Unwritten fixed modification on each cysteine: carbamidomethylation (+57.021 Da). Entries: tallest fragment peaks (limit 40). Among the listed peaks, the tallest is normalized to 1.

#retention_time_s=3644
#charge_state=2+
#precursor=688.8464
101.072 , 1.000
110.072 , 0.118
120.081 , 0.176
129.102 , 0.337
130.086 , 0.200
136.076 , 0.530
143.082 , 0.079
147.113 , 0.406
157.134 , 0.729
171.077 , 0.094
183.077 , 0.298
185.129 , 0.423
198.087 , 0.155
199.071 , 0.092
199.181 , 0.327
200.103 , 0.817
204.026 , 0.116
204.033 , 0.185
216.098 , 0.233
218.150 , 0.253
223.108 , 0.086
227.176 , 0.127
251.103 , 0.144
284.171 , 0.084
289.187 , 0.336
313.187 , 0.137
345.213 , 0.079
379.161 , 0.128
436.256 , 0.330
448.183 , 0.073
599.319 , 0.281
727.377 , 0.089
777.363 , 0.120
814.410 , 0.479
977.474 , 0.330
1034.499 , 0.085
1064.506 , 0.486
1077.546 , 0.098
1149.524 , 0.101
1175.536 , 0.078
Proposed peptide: LAQSYSQYFAAK
P(correct): 99%
Modified residues: none | Chemical formula: C64H93N15O19 | Intensity explained: 80% | Bonds covered: 10 of 11 | Observed mass: 1375.678 Da
Assigned peaks:
m/z 101.072: immonium Q
m/z 120.081: immonium F
m/z 129.102: y1-H2O+
m/z 130.086: y1-NH3+
m/z 136.076: immonium Y
m/z 143.082: AA internal
m/z 147.113: y1+
m/z 157.134: a2+
m/z 185.129: b2+
m/z 198.087: QS-H2O internal
m/z 200.103: AQ internal
m/z 216.098: QS internal
m/z 218.150: y2+
m/z 223.108: SY-CO internal
m/z 251.103: SY internal
m/z 289.187: y3+
m/z 313.187: b3+
m/z 379.161: QSY internal
m/z 436.256: y4+
m/z 599.319: y5+
m/z 727.377: y6+
m/z 814.410: y7+
m/z 977.474: y8+
m/z 1064.506: y9+
m/z 1175.536: y10-NH3+

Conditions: The sample was digested using trypsin. Measurements were performed with Q Exactive as the instrument.